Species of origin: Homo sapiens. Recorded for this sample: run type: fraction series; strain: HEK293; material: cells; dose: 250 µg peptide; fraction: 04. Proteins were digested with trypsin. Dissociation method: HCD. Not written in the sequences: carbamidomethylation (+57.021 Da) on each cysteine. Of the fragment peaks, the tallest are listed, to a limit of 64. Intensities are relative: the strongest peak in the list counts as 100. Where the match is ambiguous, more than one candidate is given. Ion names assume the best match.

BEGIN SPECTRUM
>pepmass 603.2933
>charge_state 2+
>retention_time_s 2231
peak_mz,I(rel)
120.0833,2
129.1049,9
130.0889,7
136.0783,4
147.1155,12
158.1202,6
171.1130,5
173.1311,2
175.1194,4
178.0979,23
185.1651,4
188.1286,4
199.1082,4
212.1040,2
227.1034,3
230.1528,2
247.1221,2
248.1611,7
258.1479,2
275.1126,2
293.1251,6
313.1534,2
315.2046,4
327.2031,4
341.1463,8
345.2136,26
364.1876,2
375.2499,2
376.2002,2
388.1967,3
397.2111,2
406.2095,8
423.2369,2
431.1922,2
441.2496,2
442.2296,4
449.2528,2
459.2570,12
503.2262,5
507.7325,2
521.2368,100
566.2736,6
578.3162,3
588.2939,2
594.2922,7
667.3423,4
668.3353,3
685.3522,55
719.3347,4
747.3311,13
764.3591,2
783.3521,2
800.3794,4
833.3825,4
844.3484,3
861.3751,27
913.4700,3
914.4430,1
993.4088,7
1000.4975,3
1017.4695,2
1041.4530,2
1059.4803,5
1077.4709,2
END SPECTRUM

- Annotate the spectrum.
  147.1155 → y1
248.1611 → y2
345.2136 → y3
459.2570 → y4
588.2939 → y5
685.3522 → y6
800.3794 → y7
913.4700 → y8
1000.4975 → y9
747.3311 → b6
861.3751 → b7
1059.4803 → b9
230.1528 → y2-H2O
327.2031 → y3-H2O
441.2496 → y4-H2O
442.2296 → y4-NH3
667.3423 → y6-H2O
668.3353 → y6-NH3
783.3521 → y7-NH3
844.3484 → b7-NH3
1041.4530 → b9-H2O
594.2922 → precursor-H2O^2+
171.1130 → internal-PT-CO
199.1082 → internal-PT
212.1040 → internal-NP
227.1034 → internal-PE
313.1534 → internal-NPT
341.1463 → internal-PEN
136.0783 → Imm-Y

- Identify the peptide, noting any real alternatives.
  [Acetyl]-YSLDPENPTK (prob. 0.90)